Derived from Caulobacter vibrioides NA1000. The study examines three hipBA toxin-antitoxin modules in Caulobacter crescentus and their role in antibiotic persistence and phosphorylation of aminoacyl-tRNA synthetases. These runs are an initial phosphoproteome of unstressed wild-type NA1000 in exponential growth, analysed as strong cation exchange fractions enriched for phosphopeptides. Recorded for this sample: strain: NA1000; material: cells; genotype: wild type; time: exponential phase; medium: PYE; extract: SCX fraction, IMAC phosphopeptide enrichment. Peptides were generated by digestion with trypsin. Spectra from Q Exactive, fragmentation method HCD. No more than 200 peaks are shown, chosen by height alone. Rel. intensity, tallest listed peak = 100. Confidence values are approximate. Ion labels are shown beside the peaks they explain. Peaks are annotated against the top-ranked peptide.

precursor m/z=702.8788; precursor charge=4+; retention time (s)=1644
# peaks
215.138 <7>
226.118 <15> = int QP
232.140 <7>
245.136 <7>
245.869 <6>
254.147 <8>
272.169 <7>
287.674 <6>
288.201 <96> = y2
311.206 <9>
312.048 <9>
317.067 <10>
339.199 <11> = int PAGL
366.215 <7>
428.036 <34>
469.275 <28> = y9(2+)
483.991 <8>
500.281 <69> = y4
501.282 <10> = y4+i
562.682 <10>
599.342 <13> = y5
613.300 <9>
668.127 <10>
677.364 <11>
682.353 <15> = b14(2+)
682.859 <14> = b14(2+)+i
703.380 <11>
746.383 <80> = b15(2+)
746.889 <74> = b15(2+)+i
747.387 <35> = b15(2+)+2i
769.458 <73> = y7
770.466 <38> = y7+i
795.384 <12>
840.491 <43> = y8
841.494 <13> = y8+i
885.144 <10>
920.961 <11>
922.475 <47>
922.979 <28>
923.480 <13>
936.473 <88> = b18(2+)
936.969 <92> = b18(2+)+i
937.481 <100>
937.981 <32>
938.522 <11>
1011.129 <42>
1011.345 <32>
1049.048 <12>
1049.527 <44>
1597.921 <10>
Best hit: ASGGDAIARPVRPDQPPWPAGLVPDLR, 0.90
Chemical formula: C125H198N38O36; Precursor error: +1.1 ppm; Share of listed intensity explained: 58%; From protein: Phospholipase D (CCNA_00556, A0A0H3C739); Location: 212-238; Observed mass: 2807.486 Da